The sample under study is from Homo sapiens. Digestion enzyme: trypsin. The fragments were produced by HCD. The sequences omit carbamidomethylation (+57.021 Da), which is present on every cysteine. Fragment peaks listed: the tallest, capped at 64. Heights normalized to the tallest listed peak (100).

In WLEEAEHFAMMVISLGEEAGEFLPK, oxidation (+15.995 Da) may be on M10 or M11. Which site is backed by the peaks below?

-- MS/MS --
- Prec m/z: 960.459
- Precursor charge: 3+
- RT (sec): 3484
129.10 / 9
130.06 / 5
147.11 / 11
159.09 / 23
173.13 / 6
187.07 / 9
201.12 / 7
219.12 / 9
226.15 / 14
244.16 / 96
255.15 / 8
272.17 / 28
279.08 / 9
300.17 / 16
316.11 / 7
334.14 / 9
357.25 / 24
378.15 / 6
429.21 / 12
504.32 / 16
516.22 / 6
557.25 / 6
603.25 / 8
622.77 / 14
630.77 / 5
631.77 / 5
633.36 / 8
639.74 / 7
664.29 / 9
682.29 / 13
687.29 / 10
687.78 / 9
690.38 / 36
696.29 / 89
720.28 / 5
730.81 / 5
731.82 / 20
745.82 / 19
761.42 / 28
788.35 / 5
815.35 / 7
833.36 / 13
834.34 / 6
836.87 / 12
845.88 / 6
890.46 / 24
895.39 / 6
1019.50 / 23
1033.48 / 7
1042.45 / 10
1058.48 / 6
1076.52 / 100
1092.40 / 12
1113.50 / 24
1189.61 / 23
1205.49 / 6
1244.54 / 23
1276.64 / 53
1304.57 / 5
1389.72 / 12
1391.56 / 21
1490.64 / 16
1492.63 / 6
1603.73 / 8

The signal assigned to b10^2+ at 622.77 and b10 at 1244.54 is compatible with M11 and not with M10. M11 carries the modification: WLEEAEHFAMM(+15.99)VISLGEEAGEFLPK.

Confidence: 95%
What each peak is: y1 = 147.11, y2 = 244.16, y3 = 357.25, y4 = 504.32, y5 = 633.36, y6 = 690.38, y7 = 761.42, y8 = 890.46, y9 = 1019.50, y10 = 1076.52, y11 = 1189.61, y12 = 1276.64, y13 = 1389.72, b2 = 300.17, b3 = 429.21, b7 = 895.39, b8 = 1042.45, b9 = 1113.50, b9^2+ = 557.25, b10 = 1244.54, b10^2+ = 622.77, b11 = 1391.56, b11^2+ = 696.29, b12 = 1490.64, b12^2+ = 745.82, b13 = 1603.73, b14^2+ = 845.88, y1-H2O = 129.10, y2-H2O = 226.15, b11-H2O^2+ = 687.29, b14-H2O^2+ = 836.87, a2 = 272.17, int IS-CO = 173.13, int GE = 187.07, int IS = 201.12, int MM(+15.99) = 279.08, int GEE = 316.11, int GEF = 334.14, int MM(+15.99)V = 378.15, imm W = 159.09